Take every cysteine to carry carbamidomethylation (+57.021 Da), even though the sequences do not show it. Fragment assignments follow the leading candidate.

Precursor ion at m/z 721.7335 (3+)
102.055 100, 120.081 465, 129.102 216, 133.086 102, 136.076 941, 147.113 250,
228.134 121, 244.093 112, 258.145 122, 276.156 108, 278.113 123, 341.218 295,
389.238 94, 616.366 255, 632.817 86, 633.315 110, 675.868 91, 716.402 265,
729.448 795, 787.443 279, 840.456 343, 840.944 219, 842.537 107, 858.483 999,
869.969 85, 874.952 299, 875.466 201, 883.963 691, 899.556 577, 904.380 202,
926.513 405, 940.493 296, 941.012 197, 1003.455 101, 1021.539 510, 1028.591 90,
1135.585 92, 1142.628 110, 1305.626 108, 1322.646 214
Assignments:
imm E: 102.055
imm F: 120.081
y1-H2O: 129.102
imm Y: 136.076
y1: 147.113
int(IN): 228.134
int(NE): 244.093
y2-H2O: 258.145
y2: 276.156
int(YN): 278.113
int(IIN): 341.218
y3: 389.238
y5: 616.366
b11²⁺: 632.817
b11²⁺ iso1: 633.315
b6: 716.402
y6: 729.448
b7: 787.443
y7: 842.537
b8: 858.483
y8: 899.556
b9: 1021.539
y9: 1028.591
b10: 1135.585
y10: 1142.628
Proposed peptides:
1) DAIRLFAAYNEGIINLLEK (0.99)
Modifications: none | Elemental formula: C99H159N25O29 | Theoretical neutral mass: 2162.1736 Da | Error: +2.4 ppm | Intensity explained: 67% | Protein match: Phosphatidylinositol-binding clathrin assembly protein (PICALM, Q13492) | Observed mass: 2162.179 Da | Order taken from the database: D1-F6, N15-L16

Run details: Sample origin: Homo sapiens. Digestion of the proteins employed trypsin. Fragmentation by HCD.